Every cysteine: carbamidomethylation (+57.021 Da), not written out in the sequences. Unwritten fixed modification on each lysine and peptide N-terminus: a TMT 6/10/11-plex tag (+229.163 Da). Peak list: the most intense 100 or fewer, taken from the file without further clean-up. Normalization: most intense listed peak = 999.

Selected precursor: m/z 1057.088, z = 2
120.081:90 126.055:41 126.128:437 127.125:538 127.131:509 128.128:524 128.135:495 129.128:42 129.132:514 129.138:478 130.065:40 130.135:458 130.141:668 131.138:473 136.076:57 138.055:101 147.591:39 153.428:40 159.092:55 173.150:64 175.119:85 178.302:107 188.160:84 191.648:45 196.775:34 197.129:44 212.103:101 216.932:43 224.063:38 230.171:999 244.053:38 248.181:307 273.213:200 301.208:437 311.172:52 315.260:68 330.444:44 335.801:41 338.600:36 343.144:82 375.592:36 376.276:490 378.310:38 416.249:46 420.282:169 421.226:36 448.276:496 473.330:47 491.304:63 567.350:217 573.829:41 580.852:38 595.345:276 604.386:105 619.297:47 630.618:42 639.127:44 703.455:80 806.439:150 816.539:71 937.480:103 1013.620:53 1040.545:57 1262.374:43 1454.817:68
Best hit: AFFPNMVNM(ox)IVLDK [strong, 95%]
Elemental formula: C92[13C]8H159N19[15N]2O24S2
Calculated monoisotopic mass: 2112.1517 Da
Intensity explained: 82%
Cleavages seen: 10 of 13
Organism: Mus musculus
Neutral mass: 2112.161 Da
Order taken from the database: P4-N5, V7-M9
Annotated peaks:
230.171 intact tag
130.141 reporter
127.125 reporter
128.128 reporter
129.132 reporter
127.131 reporter
448.276 b2
128.135 reporter
376.276 y1
129.138 reporter
131.138 reporter
130.135 reporter
301.208 b1
126.128 reporter
595.345 b3
567.350 a3
273.213 a1
420.282 a2
806.439 b5
604.386 y3
937.480 b6
212.103 int(PN)
120.081 immonium F
343.144 int(PNM)
703.455 y4
816.539 y5
1454.817 y11-CH4SO
491.304 y2
1013.620 y7-CH4SO
129.128 reporter

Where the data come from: Species sampled: Mus musculus. Conditions of this sample: material: spinal cord, Triton X-100 insoluble fraction; extract: 0.5% Triton X-100 insoluble fraction. Proteins were subjected to digestion with trypsin. Acquired on Orbitrap Fusion Lumos.